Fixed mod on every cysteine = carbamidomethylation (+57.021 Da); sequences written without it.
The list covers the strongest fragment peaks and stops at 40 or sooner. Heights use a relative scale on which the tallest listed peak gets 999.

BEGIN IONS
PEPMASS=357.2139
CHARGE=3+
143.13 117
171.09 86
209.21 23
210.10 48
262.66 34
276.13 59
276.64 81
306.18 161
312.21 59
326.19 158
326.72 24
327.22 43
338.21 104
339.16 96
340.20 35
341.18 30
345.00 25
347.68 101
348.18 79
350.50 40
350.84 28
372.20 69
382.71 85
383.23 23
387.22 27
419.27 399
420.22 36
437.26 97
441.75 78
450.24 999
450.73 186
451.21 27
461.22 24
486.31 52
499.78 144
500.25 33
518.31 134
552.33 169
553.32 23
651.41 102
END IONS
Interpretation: AVRPQVLMR
P(correct): 99%
Modified residues: none; Molecular formula: C46H84N16O11S; Calculated monoisotopic mass: 1068.6226 Da; Mass error: -2.6 ppm; Cleavages seen: 6 of 8; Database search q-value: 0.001; Order taken from the database: P4-Q5, M8-R9
Identified fragments:
| m/z | ion |
|---|---|
| 306.18 | y2+ |
| 419.27 | y3+ |
| 210.10 | y3++ |
| 518.31 | y4+ |
| 372.20 | y6++ |
| 450.24 | y7++ |
| 499.78 | y8++ |
| 171.09 | b2+ |
| 552.33 | b5+ |
| 276.64 | b5++ |
| 651.41 | b6+ |
| 326.19 | b6++ |
| 382.71 | b7++ |
| 143.13 | a2+ |
| 420.22 | y3+ isotope |
| 553.32 | b5+ isotope |

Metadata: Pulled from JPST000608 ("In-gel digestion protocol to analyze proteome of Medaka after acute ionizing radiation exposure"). Adult wild-type Medaka were either sham-exposed or acutely exposed to 0.5 Gy of caesium-137 gamma radiation, then dissected 24 h later into carcasses, organs and intestines. Tissue proteomes were compared by SDS-PAGE lane fractionation, in-gel tryptic digestion and LC-MS/MS to find radiation-responsive proteins. The proteins underwent trypsin digestion. Fragments were measured at unit resolution, so match them within 0.5 m/z.